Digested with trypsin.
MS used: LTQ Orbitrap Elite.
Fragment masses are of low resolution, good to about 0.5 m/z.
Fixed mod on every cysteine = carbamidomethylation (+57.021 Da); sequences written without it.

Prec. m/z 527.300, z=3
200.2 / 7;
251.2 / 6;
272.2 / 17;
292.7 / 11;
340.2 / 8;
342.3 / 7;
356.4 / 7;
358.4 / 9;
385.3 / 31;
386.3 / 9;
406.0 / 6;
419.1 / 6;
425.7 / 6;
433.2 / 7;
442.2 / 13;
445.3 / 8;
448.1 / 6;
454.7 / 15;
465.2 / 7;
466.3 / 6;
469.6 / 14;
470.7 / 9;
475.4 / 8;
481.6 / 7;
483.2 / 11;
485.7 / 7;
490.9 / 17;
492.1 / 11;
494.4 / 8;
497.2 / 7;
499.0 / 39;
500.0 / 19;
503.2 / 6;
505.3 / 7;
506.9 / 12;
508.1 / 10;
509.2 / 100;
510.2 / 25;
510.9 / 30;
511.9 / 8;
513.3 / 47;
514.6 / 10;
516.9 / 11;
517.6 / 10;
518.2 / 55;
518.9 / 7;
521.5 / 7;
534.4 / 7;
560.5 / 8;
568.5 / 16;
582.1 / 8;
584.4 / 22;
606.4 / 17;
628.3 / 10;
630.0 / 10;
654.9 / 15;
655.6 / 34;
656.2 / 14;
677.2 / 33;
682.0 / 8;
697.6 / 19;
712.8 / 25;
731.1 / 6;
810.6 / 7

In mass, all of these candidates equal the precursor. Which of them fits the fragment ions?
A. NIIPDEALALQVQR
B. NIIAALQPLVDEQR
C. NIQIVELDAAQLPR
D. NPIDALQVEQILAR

C
In terms of matched b and y ions, the counts are 3 for A, 3 for B, 14 for C and 2 for D.

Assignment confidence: confident
Fragment assignments: y2 272.2, y3 385.3, y4 513.3, y5 584.4, y6 655.6, y9²⁺ 506.9, y12²⁺ 677.2, b3 356.4, b5 568.5, b6 697.6, b7 810.6, b7²⁺ 406.0, b9²⁺ 499.0, b10²⁺ 534.4, b12²⁺ 654.9, a2 200.2, y3 iso1 386.3